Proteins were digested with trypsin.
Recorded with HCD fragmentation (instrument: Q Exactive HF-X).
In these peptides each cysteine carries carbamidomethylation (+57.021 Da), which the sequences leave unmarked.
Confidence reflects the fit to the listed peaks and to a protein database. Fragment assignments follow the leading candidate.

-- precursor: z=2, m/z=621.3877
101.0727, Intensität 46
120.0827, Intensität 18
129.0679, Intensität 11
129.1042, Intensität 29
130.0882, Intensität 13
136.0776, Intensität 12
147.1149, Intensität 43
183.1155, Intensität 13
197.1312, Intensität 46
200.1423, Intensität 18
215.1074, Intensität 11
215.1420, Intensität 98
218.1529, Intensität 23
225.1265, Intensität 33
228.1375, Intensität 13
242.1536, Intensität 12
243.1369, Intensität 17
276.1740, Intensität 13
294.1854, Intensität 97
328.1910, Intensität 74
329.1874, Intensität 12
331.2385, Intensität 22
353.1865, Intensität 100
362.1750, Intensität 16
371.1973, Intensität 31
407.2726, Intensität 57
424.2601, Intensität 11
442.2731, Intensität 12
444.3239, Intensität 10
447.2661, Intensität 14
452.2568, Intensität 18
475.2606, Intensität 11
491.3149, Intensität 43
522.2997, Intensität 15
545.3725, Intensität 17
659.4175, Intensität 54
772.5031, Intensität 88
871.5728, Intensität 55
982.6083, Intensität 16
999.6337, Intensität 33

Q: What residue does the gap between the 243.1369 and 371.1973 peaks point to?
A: The residue matching the gap of 128.0604 is glutamine (Q), residue mass 128.0586.

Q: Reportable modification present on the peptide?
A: No.

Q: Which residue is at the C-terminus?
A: K = lysine.

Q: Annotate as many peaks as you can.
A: {"imm. Q": 101.07, "y1-H2O": 129.10, "y1-NH3": 130.09, "y1": 147.11, "y2-H2O": 200.14, "a2": 215.14, "y2": 218.15, "b2-H2O": 225.13, "internal QV": 228.14, "internal IQ": 242.15, "b2": 243.14, "internal LNT": 329.19, "y3": 331.24, "b3-H2O": 353.19, "b3": 371.20, "internal LNTL": 442.27, "y4": 444.32, "b4-H2O": 452.26, "y9-H2O++": 491.31, "y5": 545.37, "y6": 659.42, "y7": 772.50, "y8": 871.57, "y9-NH3": 982.61, "y9": 999.63}

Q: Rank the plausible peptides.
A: EIQVLNTLLAK [0.99]

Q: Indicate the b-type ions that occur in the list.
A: b2 and b3.

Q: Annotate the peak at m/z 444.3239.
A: m/z 444.3239 represents y4, namely the last 4 residues (LLAK), charge 1+.